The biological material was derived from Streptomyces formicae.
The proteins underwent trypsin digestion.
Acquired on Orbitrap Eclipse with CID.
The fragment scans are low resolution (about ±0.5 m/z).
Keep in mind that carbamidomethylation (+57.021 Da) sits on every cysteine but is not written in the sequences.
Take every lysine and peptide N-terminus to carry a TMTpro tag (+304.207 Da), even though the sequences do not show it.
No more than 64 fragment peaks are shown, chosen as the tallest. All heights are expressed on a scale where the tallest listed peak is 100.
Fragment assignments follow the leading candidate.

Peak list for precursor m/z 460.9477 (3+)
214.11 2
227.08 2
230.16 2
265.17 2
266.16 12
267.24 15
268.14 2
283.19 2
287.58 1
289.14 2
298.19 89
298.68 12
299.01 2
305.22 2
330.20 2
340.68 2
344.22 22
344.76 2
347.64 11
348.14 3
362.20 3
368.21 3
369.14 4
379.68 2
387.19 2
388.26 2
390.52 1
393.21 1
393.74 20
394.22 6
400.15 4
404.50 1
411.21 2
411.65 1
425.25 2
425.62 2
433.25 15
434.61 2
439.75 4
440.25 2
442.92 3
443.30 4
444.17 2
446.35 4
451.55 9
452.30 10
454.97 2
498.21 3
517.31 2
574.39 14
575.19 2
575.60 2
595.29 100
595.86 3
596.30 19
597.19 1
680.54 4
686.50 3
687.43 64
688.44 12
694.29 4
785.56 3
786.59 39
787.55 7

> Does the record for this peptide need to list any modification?
Negative.

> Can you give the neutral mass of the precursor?
It is 1379.821 Da, since (m/z − 1.00728) × 3 gives that value.

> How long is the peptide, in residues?
It has 10 residues.

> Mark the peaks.
369.14 y3; 498.21 y4; 595.29 y5; 298.19 y5(2+); 694.29 y6; 347.64 y6(2+); 574.39 b3; 687.43 b4; 344.22 b4(2+); 786.59 b5; 393.74 b5(2+); 575.19 b3 isotope; 688.44 b4 isotope; 787.55 b5 isotope

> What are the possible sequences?
LVGLVPEGHR 99%

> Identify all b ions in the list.
b3, b4 and b5.

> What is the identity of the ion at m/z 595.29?
The m/z 595.29 peak is y5, meaning the last 5 residues (PEGHR), charge 1+.